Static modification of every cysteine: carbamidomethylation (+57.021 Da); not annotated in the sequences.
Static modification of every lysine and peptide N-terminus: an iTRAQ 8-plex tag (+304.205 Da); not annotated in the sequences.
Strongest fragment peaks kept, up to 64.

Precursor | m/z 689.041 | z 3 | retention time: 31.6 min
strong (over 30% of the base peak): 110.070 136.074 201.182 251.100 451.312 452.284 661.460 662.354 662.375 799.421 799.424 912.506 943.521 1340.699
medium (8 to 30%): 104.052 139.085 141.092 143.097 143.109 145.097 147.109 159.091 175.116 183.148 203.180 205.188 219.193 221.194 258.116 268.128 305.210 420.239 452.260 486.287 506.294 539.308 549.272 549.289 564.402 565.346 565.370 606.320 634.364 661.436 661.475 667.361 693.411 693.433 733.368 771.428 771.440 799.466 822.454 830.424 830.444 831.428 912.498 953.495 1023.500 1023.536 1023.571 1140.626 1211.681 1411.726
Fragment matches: 175.116 -> y1, 539.308 -> y4, 667.361 -> y5, 830.424 -> y6, 943.521 -> y7, 452.284 -> b1, 565.370 -> b2, 693.433 -> b3, 822.454 -> b4, 1023.536 -> b6, 110.070 -> immonium H, 136.074 -> immonium Y, 305.210 -> intact tag
Possible sequences: {"FLQESNVLYQHNLR": "very strong"}
Modifications: only the fixed ones
Formula: C86[13C]7H145N26[15N]O26
Calculated mass: 2064.1059 Da
Protein: Signal transducer and activator of transcription (STAT3, A0ABI7ZCK2)
Residues: 71-84
Measured neutral mass: 2064.101 Da

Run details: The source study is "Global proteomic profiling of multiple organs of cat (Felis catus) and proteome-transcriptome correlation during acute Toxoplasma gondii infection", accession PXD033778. The sample was prepared from Felis catus. Conditions of this sample: time: 7 days post-infection. The protein sample was treated with trypsin for digestion. MS instrument: TripleTOF 5600.